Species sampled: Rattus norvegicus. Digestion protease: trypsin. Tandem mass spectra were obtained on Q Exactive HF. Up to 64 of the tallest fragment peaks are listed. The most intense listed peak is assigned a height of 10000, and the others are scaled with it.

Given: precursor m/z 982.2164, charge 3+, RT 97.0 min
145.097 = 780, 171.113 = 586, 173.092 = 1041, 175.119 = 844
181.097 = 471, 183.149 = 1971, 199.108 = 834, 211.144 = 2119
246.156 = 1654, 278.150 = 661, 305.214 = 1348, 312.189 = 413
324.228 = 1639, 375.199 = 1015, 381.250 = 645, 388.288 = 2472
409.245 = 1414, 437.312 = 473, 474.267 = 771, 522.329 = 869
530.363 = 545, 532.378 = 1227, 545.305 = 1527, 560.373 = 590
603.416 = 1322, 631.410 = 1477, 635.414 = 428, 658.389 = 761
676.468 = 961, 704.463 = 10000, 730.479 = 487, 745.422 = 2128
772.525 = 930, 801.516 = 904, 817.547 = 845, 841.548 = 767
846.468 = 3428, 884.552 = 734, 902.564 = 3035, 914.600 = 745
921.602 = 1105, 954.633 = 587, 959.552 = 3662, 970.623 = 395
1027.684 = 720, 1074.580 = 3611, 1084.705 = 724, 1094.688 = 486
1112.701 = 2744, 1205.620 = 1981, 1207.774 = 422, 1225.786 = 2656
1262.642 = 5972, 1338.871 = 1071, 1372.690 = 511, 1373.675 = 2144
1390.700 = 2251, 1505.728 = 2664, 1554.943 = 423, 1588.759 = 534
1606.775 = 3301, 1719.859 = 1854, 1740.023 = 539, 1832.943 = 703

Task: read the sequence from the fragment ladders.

A neutral mass of 2943.627 Da follows from the precursor at m/z 982.2164 with charge 3+.

y series from the C-terminal end, starting value H2O + H+ (19.018):
y1 175.119: +156.101 = R
y2 246.156: +71.037 = A
y3 375.199: +129.043 = E
y4 474.267: +99.068 = V
y5 545.305: +71.038 = A
y6 658.389: +113.084 = L/I
y7 745.422: +87.033 = S
y8 846.468: +101.046 = T
y9 959.552: +113.084 = L/I
y10 1074.580: +115.028 = D
y11 1205.620: +131.040 = M
y12 1262.642: +57.022 = G
y13 1390.700: +128.058 = Q
y14 1505.728: +115.028 = D
y15 1606.775: +101.047 = T
y16 1719.859: +113.084 = L/I
y17 1832.943: +113.084 = L/I
Interval from the last y ion to the full peptide (MH+): 1111.69 = an open gap

b ions: N-terminus first, starting mass one proton (1.007):
b2 173.092: +172.085 = a gap that may be A + T (this step gives no order)
b4 704.463: +531.371 = a gap that may be K(+304.21) + V (this step gives no order)
b5 801.516: +97.053 = P
b6 902.564: +101.048 = T
b8 1112.701: +210.137 = a gap that may be L/I + P (this step gives no order)
b9 1225.786: +113.085 = L/I
b10 1338.871: +113.085 = L/I
b12 1554.943: +216.072 = a gap that may be D + T, or E + S (this step gives no order)
b14 1740.023: +185.080 = a gap that may be A + N, or G + Q (this step gives no order)

The steps fix <gap 172.085><gap 531.371>PT<gap 210.137>LLTDQGMDLTSLAVEAR, where a mass stands for residues that they leave open. L is written for L/I.

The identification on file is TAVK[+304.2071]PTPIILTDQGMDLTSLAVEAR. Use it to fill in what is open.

Gap 172.085 -> TA (172.085)
Gap 531.371 -> VK[+304.2071] (531.371)
Gap 210.137 -> PI (210.137)
Its calculated mass is 2943.628 Da, and the precursor gives 2943.627.

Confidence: very strong
Fragment assignments:
m/z 704.463: b4
m/z 1262.642: y12
m/z 959.552: y9
m/z 1074.580: y10
m/z 846.468: y8
m/z 1606.775: y15
m/z 902.564: b6
m/z 1112.701: b8
m/z 1505.728: y14
m/z 1225.786: b9
m/z 1390.700: y13
m/z 1373.675: y13-NH3
m/z 745.422: y7
m/z 211.144: PI internal
m/z 1205.620: y11
m/z 183.149: PI-CO internal
m/z 1719.859: y16
m/z 246.156: y2
m/z 324.228: PII internal
m/z 545.305: y5
m/z 631.410: K[+304.2071]PT internal
m/z 409.245: PTPI internal
m/z 305.214: tag ion
m/z 603.416: AVK[+304.2071] internal
m/z 532.378: VK[+304.2071] internal
m/z 1338.871: b10
m/z 173.092: b2
m/z 375.199: y3
m/z 676.468: a4
m/z 801.516: b5
m/z 522.329: PTPII internal
m/z 175.119: y1
m/z 199.108: PT internal
m/z 145.097: a2
m/z 474.267: y4
m/z 658.389: y6
m/z 884.552: b6-H2O
m/z 1084.705: a8
m/z 1832.943: y17
m/z 171.113: AV internal
m/z 530.363: K[+304.2071]P internal
m/z 1740.023: b14
m/z 1588.759: y15-H2O
m/z 1372.690: y13-H2O
m/z 730.479: VK[+304.2071]PT internal
m/z 1094.688: b8-H2O
m/z 437.312: PIIL internal
m/z 181.097: PT-H2O internal
m/z 635.414: PTPIIL internal
m/z 1554.943: b12
m/z 1207.774: b9-H2O